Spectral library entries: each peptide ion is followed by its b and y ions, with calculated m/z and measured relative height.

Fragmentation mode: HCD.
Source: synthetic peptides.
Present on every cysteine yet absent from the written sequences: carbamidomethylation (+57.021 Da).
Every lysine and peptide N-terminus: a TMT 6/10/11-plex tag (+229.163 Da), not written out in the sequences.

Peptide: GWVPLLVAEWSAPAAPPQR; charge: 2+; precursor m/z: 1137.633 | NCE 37
175.119 5 y1
287.192 28 b1
400.230 3 y3
473.271 100 b2
497.283 28 y4
568.320 6 y5
572.339 74 b3
669.392 4 b4
736.410 15 y7
782.476 13 b5
807.447 7 y8
894.479 8 y9
895.560 15 b6
994.629 8 b7
1065.666 3 b8
1080.558 14 y10
1194.708 6 b9
1209.601 5 y11
1280.638 12 y12
1379.707 8 y13
1492.791 3 y14
1605.875 2 y15
1702.927 21 y16
1801.996 2 y17

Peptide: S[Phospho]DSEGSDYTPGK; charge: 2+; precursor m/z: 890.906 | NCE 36
376.276 31 y1
397.169 4 b1
512.195 4 b2
530.350 100 y3
631.398 15 y4
794.461 13 y5
909.488 3 y6
987.351 3 b7
1053.541 6 y8
1269.616 2 y10

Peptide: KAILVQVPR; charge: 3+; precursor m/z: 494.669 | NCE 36
175.119 17 y1
272.172 16 y2
294.218 18 b1^2+
329.736 37 b2^2+
371.240 6 y3
386.278 57 b3^2+
442.820 67 b4^2+
492.355 63 b5^2+
499.299 18 y4
556.384 100 b6^2+
587.428 2 b1
598.367 25 y5
605.918 22 b7^2+
658.465 3 b2
711.451 38 y6
771.549 3 b3
824.535 13 y7
884.633 5 b4
895.572 23 y8
983.702 6 b5
1111.760 4 b6

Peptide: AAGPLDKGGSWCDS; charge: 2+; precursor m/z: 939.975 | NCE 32
301.207 53 b1
372.244 51 b2
381.107 7 y3
429.266 32 b3
526.319 2 b4
556.347 18 b7^2+
567.187 2 y4
584.858 13 b8^2+
613.369 12 b9^2+
639.403 12 b5
656.885 21 b10^2+
725.845 2 y11^2+
749.925 21 b11^2+
754.430 76 b6
768.262 2 y7
789.875 4 y13^2+
829.940 16 b12^2+
887.453 100 b13^2+
1111.688 2 b7
1125.520 38 y8
1240.547 6 y9
1312.763 2 b10
1450.683 5 y11
1507.705 6 y12
1578.742 5 y13

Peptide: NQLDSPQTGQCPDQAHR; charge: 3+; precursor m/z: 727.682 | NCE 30
175.119 15 y1
312.178 11 y2
344.213 5 b1
362.180 11 y6^2+
383.215 10 y3
442.196 10 y7^2+
472.272 19 b2
511.274 26 y4
534.736 3 y9^2+
585.259 4 y10^2+
585.356 14 b3
626.300 7 y5
697.815 10 y12^2+
700.383 69 b4
723.353 74 y6
741.331 3 y13^2+
787.415 100 b5
883.384 40 y7
1003.963 1 b16^2+
1011.443 11 y8
1012.526 25 b7
1068.464 34 y9
1113.574 7 b8
1169.512 28 y10
1297.570 5 y11
1298.654 9 b10
1394.623 2 y12
1458.684 3 b11

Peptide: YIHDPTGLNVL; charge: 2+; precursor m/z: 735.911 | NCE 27
231.170 2 y2
345.213 2 y3
393.234 1 b1
478.756 5 b6^2+
483.256 2 y9^2+
506.318 3 b2
507.266 12 b7^2+
563.808 21 b8^2+
620.830 100 b9^2+
643.377 6 b3
670.364 79 b10^2+
713.419 7 y7
758.403 17 b4
956.504 2 b6
1013.525 2 b7
1126.609 4 b8

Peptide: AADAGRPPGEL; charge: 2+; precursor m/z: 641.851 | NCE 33
301.207 25 b1
372.244 14 b2
386.219 22 b6^2+
415.219 12 y4
487.271 93 b3
511.783 5 b9^2+
512.271 96 y5
558.308 13 b4
576.304 38 b10^2+
615.330 12 b5
771.431 23 b6
796.431 100 y8
911.458 16 y9
982.495 24 y10

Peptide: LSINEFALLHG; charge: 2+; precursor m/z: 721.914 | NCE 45
213.098 75 y2
326.182 5 y3
343.254 26 b1
430.286 46 b2
543.370 26 b3
657.413 40 b4
786.456 100 b5
933.524 43 b6
1004.561 27 b7
1117.646 2 b8

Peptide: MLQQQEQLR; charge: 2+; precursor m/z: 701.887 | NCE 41
175.119 95 y1
288.203 17 y2
361.211 100 b1
416.262 41 y3
474.295 91 b2
545.304 12 y4
602.353 83 b3
673.363 10 y5
730.412 44 b4
801.421 15 y6
858.471 21 b5
929.480 20 y7
987.513 18 b6
1042.564 27 y8
1115.572 5 b7

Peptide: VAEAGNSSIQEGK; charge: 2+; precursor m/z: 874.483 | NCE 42
329.239 100 b1
376.276 28 y1
400.276 66 b2
433.297 87 y2
529.318 86 b3
562.340 36 y3
600.355 30 b4
657.377 17 b5
690.398 32 y4
771.420 23 b6
803.482 11 y5
858.452 17 b7
890.514 12 y6
945.484 21 b8
977.547 9 y7
1058.568 7 b9
1091.589 2 y8
1148.611 8 y9
1186.627 6 b10
1219.648 6 y10
1315.669 3 b11
1348.691 2 y11
1419.728 6 y12

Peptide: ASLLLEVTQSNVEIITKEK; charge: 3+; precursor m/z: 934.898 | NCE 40
301.207 20 b1
376.276 33 y1
388.239 25 b2
482.316 4 y4^2+
501.323 55 b3
505.318 20 y2
538.858 5 y5^2+
595.400 9 y6^2+
614.407 79 b4
659.921 5 y7^2+
709.455 3 y8^2+
727.492 54 b5
809.993 4 y10^2+
856.534 100 b6
862.576 13 y3
955.603 38 b7
963.624 33 y4
1056.650 15 b8
1076.708 30 y5
1184.709 4 b9
1189.792 11 y6
1318.835 16 y7
1385.784 4 b11
1417.903 4 y8